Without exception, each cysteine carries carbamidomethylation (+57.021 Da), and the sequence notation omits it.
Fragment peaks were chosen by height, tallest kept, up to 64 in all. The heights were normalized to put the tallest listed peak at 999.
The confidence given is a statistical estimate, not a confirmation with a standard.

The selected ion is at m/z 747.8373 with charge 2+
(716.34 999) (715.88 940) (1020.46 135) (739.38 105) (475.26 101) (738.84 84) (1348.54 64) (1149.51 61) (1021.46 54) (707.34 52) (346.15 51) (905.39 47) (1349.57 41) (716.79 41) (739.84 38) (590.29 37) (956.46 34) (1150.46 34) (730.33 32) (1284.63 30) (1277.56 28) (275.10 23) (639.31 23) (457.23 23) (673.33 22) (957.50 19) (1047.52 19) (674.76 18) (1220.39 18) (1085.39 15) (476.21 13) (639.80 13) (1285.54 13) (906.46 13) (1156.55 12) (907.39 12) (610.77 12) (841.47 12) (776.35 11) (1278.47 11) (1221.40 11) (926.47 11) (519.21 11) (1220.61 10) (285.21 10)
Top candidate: RGVM[Oxidation]QGMEDEAGAK
Assignment confidence: 90%
Other candidates: RGVMQGM[Oxidation]EDEAGAK [10%]
Monoisotopic mass: 1493.6603 Da; Intensity explained: 26%; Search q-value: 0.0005; Protein match: Elongation factor G (fusA, A0A1E7YXP9); Location: 634-647; Precursor neutral mass: 1493.660 Da; Order taken from the database: R1-M7
Fragment ions for the first candidate: 275.10 is y3; 285.21 is a3; 346.15 is y4; 457.23 is y5-H2O; 475.26 is y5; 476.21 is y5 13C; 590.29 is y6; 639.31 is b12++; 738.84 is precursor-H2O++; 776.35 is b7; 905.39 is b8; 906.46 is b8 13C; 1020.46 is b9; 1021.46 is b9 13C; 1149.51 is b10; 1150.46 is b10 13C; 1277.56 is b12; 1278.47 is b12 13C; 1348.54 is b13; 1349.57 is b13 13C

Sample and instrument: Taxon: Acidithiobacillus caldus. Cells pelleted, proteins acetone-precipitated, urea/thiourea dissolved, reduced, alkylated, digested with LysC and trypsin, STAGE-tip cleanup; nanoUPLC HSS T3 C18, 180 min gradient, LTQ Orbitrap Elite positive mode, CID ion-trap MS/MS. Sample details: material: planktonic cells. Protease: trypsin. Data acquired on LTQ Orbitrap Elite. Low-resolution MS/MS; allow 0.5 m/z on fragment masses.